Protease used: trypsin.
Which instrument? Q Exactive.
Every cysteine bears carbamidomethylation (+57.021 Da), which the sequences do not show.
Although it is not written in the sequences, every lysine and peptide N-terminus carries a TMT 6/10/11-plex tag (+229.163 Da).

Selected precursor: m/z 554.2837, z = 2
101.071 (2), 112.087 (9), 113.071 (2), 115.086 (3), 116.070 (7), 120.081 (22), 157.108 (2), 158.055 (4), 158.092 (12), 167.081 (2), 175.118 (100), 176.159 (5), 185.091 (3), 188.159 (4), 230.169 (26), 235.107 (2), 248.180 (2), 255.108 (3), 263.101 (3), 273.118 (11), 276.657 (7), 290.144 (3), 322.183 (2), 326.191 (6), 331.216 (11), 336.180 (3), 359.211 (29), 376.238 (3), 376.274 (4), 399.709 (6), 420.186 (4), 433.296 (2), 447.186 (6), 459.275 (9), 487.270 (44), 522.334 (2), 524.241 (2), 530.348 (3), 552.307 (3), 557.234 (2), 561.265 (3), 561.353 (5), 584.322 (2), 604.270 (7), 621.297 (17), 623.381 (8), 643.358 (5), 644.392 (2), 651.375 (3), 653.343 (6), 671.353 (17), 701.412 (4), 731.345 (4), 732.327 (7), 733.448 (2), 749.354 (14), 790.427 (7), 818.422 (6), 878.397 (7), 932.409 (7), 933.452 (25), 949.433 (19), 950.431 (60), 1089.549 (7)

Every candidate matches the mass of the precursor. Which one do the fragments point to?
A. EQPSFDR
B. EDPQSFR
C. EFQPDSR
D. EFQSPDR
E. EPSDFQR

A, that is, EQPSFDR. The counts of b and y ions that match are 11 for A, 5 for B, 4 for C, 6 for D and 4 for E.

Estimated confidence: secure, 99%
Annotated peaks:
ion	m/z
y1	175.118
b2	487.270
b1	359.211
whole tag	230.169
b6	933.452
imm F	120.081
y5	621.297
b4	671.353
y6	749.354
y1-NH3	158.092
a1	331.216
y2-NH3	273.118
a2	459.275
imm R-NH3	112.087
a5	790.427
y6-NH3	732.327
y5-NH3	604.270
b5	818.422
b4-H2O	653.343
internal-PSFD	447.186
a4	643.358
y3-NH3	420.186
y6-H2O	731.345
internal-FD	263.101
y2	290.144
internal-PS	185.091
y4	524.241
internal-SF	235.107
internal-PS-H2O	167.081
y1-H2O	157.108
b3	584.322
imm Q	101.071